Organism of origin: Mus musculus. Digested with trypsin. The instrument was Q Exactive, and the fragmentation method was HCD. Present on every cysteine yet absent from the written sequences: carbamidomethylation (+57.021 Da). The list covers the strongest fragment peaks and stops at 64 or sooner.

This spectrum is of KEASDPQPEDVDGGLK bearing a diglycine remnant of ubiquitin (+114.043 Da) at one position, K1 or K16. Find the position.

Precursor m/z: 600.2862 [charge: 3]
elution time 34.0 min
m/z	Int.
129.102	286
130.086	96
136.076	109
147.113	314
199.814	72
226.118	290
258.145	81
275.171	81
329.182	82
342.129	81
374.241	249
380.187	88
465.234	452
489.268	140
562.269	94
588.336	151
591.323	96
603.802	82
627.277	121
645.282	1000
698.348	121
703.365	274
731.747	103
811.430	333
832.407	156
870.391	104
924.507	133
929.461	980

The modification resides on K1; written in full, K(gg)EASDPQPEDVDGGLK. Ion(s) y9++ at 465.234, b5+ at 645.282 and y9+ at 929.461: match for K1, no match for K16.

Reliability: confident, 99%
What each peak is: 147.113 -> y1+, 374.241 -> y4+, 489.268 -> y5+, 588.336 -> y6+, 703.365 -> y7+, 832.407 -> y8+, 929.461 -> y9+, 465.234 -> y9++, 645.282 -> b5+, 870.391 -> b7+, 129.102 -> y1-H2O+, 130.086 -> y1-NH3+, 627.277 -> b5-H2O+, 226.118 -> internal PQ, 342.129 -> internal PED